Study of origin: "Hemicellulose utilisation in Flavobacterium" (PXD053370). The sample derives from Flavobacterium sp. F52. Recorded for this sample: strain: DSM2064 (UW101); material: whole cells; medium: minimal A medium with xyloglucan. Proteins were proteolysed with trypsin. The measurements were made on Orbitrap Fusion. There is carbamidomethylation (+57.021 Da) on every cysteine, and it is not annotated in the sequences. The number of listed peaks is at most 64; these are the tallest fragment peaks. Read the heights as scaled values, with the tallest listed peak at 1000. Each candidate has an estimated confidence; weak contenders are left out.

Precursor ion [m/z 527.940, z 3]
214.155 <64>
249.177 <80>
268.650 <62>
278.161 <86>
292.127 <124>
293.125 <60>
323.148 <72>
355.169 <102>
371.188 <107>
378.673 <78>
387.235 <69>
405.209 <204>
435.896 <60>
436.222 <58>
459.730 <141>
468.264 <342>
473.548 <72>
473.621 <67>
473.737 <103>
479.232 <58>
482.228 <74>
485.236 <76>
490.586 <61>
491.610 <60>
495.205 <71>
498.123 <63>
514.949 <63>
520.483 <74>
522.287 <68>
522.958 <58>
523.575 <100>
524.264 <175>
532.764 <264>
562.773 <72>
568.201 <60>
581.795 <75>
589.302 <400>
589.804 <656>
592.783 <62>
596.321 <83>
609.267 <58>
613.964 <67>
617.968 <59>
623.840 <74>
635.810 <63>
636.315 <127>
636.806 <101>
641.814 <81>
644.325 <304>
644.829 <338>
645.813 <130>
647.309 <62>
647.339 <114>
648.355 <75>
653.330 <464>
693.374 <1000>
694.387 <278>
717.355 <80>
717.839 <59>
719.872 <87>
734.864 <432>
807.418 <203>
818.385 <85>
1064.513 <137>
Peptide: LYQLEQNPQGHVR
ID confidence: 0.99
Modified residues: none
Elemental formula: C69H108N22O21
Monoisotopic mass: 1580.8059 Da
Explained intensity: 53%
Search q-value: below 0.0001
Precursor neutral mass: 1580.798 Da
Marked peaks:
468.264 → y4
596.321 → y5
693.374 → y6
807.418 → y7
1064.513 → y9
532.764 → y9²⁺
589.302 → y10²⁺
653.330 → y11²⁺
734.864 → y12²⁺
405.209 → b3
647.339 → b5
459.730 → y8-NH3²⁺
644.325 → y11-H2O²⁺
645.813 → b11-H2O²⁺
292.127 → internal YQ
371.188 → internal QLE
644.829 → y11-H2O²⁺+i